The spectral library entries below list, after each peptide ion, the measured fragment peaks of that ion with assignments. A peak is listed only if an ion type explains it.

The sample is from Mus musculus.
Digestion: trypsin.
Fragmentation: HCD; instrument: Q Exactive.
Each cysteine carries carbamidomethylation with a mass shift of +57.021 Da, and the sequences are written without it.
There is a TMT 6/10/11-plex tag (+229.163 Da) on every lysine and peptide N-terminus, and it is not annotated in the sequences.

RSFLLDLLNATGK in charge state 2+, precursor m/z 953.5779
(120.081 7%) <F immonium>;
(230.170 100%) <intact tag>;
(376.275 26%) <y1>;
(386.270 17%) <b1>;
(433.296 33%) <y2>;
(456.275 5%) <b2-NH3>;
(481.286 5%) <b6++>;
(534.344 20%) <y3>;
(603.344 7%) <b3-NH3>;
(605.380 15%) <y4>;
(716.427 9%) <b4-NH3>;
(719.423 14%) <y5>;
(818.540 4%) <a5>;
(829.512 5%) <b5-NH3>;
(832.508 8%) <y6>;
(846.537 6%) <b5>;
(944.538 19%) <b6-NH3>;
(961.564 60%) <b6>;
(1060.616 6%) <y8>
Confidence: firm

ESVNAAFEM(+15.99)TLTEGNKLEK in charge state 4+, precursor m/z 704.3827
(102.055 7%) <E immonium>;
(120.081 59%) <F immonium>;
(230.170 100%) <intact tag>;
(376.275 49%) <y1>;
(446.242 5%) <b2>;
(505.318 7%) <y2>;
(517.313 16%) <a3>;
(545.312 6%) <b3>;
(573.868 25%) <y6++>;
(638.386 9%) <y7++>;
(659.357 27%) <b4>;
(688.910 33%) <y8++>;
(730.392 27%) <b5>;
(745.452 13%) <y9++>;
(795.975 12%) <y10++>;
(801.429 44%) <b6>;
(948.497 8%) <b7>;
(1077.538 6%) <b8>
Confidence: firm

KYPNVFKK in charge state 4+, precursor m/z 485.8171
(120.081 16%) <F immonium>;
(136.075 10%) <Y immonium>;
(230.170 100%) <intact tag>;
(294.217 30%) <b1++>;
(375.748 19%) <b2++>;
(376.275 35%) <y1>;
(440.804 9%) <y3++>;
(481.296 22%) <b4++>;
(490.337 7%) <y4++>;
(530.830 7%) <b5++>;
(547.361 7%) <y5++>;
(587.427 7%) <b1>;
(677.416 12%) <y7++>;
(880.603 5%) <y3>;
(1190.760 4%) <y6>
Confidence: firm

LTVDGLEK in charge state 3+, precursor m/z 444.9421
(102.055 16%) <E immonium>;
(173.056 3%) <int(DG)>;
(230.170 83%) <intact tag>;
(244.157 14%) <y2-H2O++>;
(315.259 15%) <a1>;
(343.253 36%) <b1>;
(376.275 99%) <y1>;
(416.306 7%) <a2>;
(426.290 14%) <b2-H2O>;
(487.307 29%) <y2-H2O>;
(505.317 100%) <y2>;
(515.374 9%) <a3>;
(525.359 5%) <b3-H2O>;
(543.369 27%) <b3>;
(618.399 3%) <y3>;
(658.396 45%) <b4>;
(675.420 5%) <y4>;
(715.417 65%) <b5>
Confidence: firm

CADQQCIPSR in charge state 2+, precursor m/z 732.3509
(112.087 17%) <R-NH3 immonium>;
(133.043 25%) <C(cam) immonium>;
(175.119 79%) <y1>;
(230.170 81%) <intact tag>;
(342.176 56%) <y3-NH3>;
(359.203 57%) <y3>;
(362.205 23%) <a1>;
(390.200 40%) <b1>;
(461.237 21%) <b2>;
(472.287 18%) <y4>;
(576.265 100%) <b3>;
(704.321 31%) <b4>;
(832.384 47%) <b5>;
(888.435 82%) <y7>;
(964.417 26%) <a6>;
(992.411 61%) <b6>;
(1074.493 22%) <y9>;
(1105.495 21%) <b7>
Confidence: firm